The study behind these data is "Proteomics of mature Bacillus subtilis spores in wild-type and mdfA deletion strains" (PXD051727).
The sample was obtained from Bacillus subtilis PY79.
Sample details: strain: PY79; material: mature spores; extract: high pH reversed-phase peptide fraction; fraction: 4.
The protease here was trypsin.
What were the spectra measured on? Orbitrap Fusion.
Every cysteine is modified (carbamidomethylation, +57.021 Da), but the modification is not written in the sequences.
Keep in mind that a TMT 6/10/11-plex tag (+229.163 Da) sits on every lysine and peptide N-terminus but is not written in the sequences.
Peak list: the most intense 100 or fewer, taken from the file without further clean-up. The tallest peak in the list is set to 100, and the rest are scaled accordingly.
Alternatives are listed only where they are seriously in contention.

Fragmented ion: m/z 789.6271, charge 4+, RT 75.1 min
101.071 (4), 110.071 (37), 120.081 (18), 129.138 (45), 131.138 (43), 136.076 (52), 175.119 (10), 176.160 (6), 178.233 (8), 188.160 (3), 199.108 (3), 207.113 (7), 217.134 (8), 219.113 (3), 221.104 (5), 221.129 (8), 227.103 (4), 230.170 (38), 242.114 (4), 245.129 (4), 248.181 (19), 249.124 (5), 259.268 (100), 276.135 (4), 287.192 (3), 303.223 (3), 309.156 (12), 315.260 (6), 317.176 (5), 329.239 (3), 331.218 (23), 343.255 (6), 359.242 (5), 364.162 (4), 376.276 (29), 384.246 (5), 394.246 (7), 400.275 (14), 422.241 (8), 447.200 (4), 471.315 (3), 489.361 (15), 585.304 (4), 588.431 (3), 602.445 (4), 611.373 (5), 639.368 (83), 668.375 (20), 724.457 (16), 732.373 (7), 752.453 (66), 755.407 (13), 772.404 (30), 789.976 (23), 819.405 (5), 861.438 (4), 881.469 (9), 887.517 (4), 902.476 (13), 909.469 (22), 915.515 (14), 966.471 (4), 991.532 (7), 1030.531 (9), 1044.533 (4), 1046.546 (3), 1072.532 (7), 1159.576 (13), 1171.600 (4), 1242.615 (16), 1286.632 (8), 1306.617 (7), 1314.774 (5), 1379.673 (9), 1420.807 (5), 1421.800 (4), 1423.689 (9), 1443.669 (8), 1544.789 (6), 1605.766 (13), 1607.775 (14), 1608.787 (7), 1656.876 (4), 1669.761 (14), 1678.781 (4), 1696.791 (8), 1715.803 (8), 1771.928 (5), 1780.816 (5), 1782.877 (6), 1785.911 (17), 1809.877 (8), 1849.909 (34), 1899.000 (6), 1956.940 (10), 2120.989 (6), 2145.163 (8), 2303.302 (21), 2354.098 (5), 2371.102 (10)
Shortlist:
#1 TPPNLYMTFQPEHM[Oxidation]EQFSPM[Oxidation]EALR [probable, 85%]
#2 TPPNLYM[Oxidation]TFQPEHMEQFSPM[Oxidation]EALR [outside chance, 5%]
Monoisotopic mass: 3154.4765 Da | Intensity explained: 49% | Backbone bonds with an ion: 9 of 23 | Species: Bacillus subtilis | Observed mass: 3154.479 Da
Peak identities (best match): 101.071 (Imm-Q), 110.071 (Imm-H), 120.081 (Imm-F), 129.138 (reporter ion), 131.138 (reporter ion), 136.076 (Imm-Y), 175.119 (y1), 230.170 (intact tag), 303.223 (a1), 309.156 (y5-H2O^2), 331.218 (b1), 359.242 (y3), 364.162 (internal-PEH), 400.275 (a2), 422.241 (internal-PPNL), 585.304 (internal-PPNLY), 611.373 (a4), 639.368 (b4), 668.375 (y6-CH4SO), 724.457 (a5), 732.373 (y6), 752.453 (b5), 755.407 (y7-CH4SO), 819.405 (y7), 887.517 (a6), 902.476 (y8-CH4SO), 915.515 (b6), 966.471 (y8), 1030.531 (y9-CH4SO), 1159.576 (y10-CH4SO), 1306.617 (y11-CH4SO), 1443.669 (y12-CH4SO), 1669.761 (y14-CH4SO)